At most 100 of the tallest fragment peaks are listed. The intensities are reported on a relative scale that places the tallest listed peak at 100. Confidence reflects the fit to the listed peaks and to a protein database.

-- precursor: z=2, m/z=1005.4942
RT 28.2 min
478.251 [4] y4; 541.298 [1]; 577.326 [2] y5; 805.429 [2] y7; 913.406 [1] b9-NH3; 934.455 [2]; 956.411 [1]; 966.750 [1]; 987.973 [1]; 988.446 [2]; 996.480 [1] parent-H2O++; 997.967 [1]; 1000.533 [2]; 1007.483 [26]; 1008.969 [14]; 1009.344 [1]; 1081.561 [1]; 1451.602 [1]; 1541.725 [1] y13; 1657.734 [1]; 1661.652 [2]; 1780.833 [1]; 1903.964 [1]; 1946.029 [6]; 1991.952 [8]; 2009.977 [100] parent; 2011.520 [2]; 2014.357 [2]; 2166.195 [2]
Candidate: LGIANAQM[+15.9949]DFQVEVTTEK
Confidence: 0.60
Not ruled out: anything else (0.40)

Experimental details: Organism of origin: Homo sapiens. Enzymatic digestion was performed using trypsin. Instrument for these spectra: maXis.